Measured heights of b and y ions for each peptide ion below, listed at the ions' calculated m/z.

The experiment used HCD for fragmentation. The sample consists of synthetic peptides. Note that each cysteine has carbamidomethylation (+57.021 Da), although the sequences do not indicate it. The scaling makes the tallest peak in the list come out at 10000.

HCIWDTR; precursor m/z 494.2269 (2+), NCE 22
276.167:10000 = y2
712.287:7202 = b5
850.388:2900 = y6
298.097:2400 = b2
690.357:2200 = y5
577.273:800 = y4
411.181:700 = b3
425.697:300 = y6++
391.194:200 = y3
175.119:100 = y1
597.260:100 = b4

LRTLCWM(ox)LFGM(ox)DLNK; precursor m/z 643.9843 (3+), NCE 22
643.799:10000 = y10++
489.238:1500 = b7++
693.324:1500 = y6
840.392:1300 = y7
953.476:900 = y8
545.780:600 = b8++
977.470:500 = b7
420.700:400 = y7++
261.156:300 = y2
830.434:300 = b6
1090.554:300 = b8
147.113:200 = y1
415.721:200 = b6++
477.242:200 = y8++
550.759:200 = y9++
619.315:200 = b9++
636.302:200 = y5
484.324:100 = b4
835.399:100 = b13++
1100.511:100 = y9

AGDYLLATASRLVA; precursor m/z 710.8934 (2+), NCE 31
788.462:10000 = y8
901.547:8901 = y9
717.425:5698 = y7
520.240:2700 = b5
244.093:2500 = b3
616.378:2400 = y6
1014.631:2400 = y10
407.156:1801 = b4
545.341:1700 = y5
633.324:1000 = b6
458.309:400 = y4
704.361:400 = b7
129.066:200 = b2
1177.694:200 = y11
805.409:100 = b8

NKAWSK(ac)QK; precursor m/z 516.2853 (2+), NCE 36
789.425:10000 = y6
718.388:7900 = y5
532.309:4399 = y4
243.145:2400 = b2
314.182:2200 = b3
445.277:2200 = y3
275.171:1600 = y2
147.113:1400 = y1
459.264:1200 = y7++

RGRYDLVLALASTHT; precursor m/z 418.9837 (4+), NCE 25
522.801:10000 = b9++
487.283:3501 = b8++
516.241:2600 = y5
579.343:2500 = b10++
430.741:1801 = b7++
445.204:1600 = y4
257.124:600 = y2
629.325:500 = y6
324.664:400 = b5++
258.624:300 = y5++
358.172:300 = y3
381.206:300 = b6++
315.166:200 = y6++
614.862:200 = b11++
700.362:100 = y7

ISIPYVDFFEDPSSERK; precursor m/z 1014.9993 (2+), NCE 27
858.399:10000 = y14++
703.373:4800 = y6
1356.607:1600 = y11
1715.791:1400 = y14
914.941:1000 = y15++
1241.580:1000 = y10
1094.511:800 = y9
818.400:700 = y7
947.443:700 = y8
201.123:600 = b2
1455.675:600 = y12
728.341:400 = y12++
958.457:400 = y16++
1326.625:400 = b11
303.214:300 = y2
809.873:300 = y13++
1618.738:300 = y13
788.419:200 = b7
314.207:100 = b3
673.392:100 = b6

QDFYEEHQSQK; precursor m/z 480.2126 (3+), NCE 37
147.113:10000 = y1
627.321:9048 = y5
362.203:8096 = y3
490.262:7144 = y4
524.738:6665 = y8++
314.164:6191 = y5++
756.363:5713 = y6
885.406:5713 = y7
443.207:2856 = y7++
244.093:2380 = b2
275.171:1904 = y2
378.685:1904 = y6++
475.188:1428 = b7++
1048.469:1428 = y8
391.161:476 = b3
598.273:476 = y9++

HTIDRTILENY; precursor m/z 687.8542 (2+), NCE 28
597.317:10000 = b10++
239.114:7300 = b2
540.296:7002 = b9++
1136.595:5298 = y9
1237.642:5098 = y10
296.124:3501 = y2
1079.584:3401 = b9
475.775:3101 = b8++
182.081:2500 = y1
950.542:2400 = b8
837.458:2300 = b7
419.233:1700 = b7++
908.484:1400 = y7
1023.511:1300 = y8
312.167:1000 = b5++
1193.627:800 = b10
425.167:700 = y3
467.225:600 = b4
538.251:600 = y4
352.198:400 = b3
623.326:400 = b5
724.374:400 = b6
362.690:300 = b6++

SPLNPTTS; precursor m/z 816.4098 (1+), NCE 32
412.219:10000 = b4
405.198:8501 = y4
298.176:3799 = b3
185.092:2200 = b2
519.241:1801 = y5
610.320:1100 = b6
207.098:1000 = y2
308.145:700 = y3
509.272:700 = b5
711.367:700 = b7
729.378:500 = y7
632.325:200 = y6

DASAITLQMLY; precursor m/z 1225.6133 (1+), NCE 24
931.455:10000 = b9
1044.539:5601 = b10
800.415:4099 = b8
672.356:2400 = b7
559.272:1700 = b6
458.225:1500 = b5
554.264:1200 = y4
768.396:1100 = y6
667.348:700 = y5
345.140:500 = b4
881.480:300 = y7
426.206:100 = y3
952.517:100 = y8
1039.549:100 = y9

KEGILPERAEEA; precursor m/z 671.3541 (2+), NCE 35
801.374:10000 = y7
1084.563:5653 = y10
914.458:4891 = y8
258.145:2065 = b2
1213.606:1848 = y11
428.250:1413 = b4
575.278:1196 = y5
541.334:1087 = b5
315.166:761 = b3
1027.542:652 = y9
562.309:326 = b10++
626.830:326 = b11++
704.321:326 = y6
401.190:217 = y7++

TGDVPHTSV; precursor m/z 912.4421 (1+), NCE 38
274.103:10000 = b3
540.278:2900 = y5
443.225:2700 = y4
607.283:1100 = b6
159.076:900 = b2
373.172:800 = b4
470.225:600 = b5
639.346:300 = y6
708.331:300 = b7

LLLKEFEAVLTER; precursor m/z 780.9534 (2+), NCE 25
667.869:10000 = y11++
1093.552:8301 = y9
611.327:7402 = y10++
964.510:5698 = y8
227.175:4900 = b2
597.397:2900 = b5
817.441:2800 = y7
688.399:2600 = y6
1221.647:2500 = y10
518.293:2100 = y4
340.259:1899 = b3
724.411:1899 = y12++
405.209:1400 = y3
617.362:1300 = y5
1334.731:1300 = y11
744.465:1200 = b6
468.354:1100 = b4
873.508:1100 = b7
175.119:900 = y1
1043.614:900 = b9
944.545:600 = b8
1156.698:600 = b10
304.162:400 = y2
1386.788:300 = b12
1257.745:200 = b11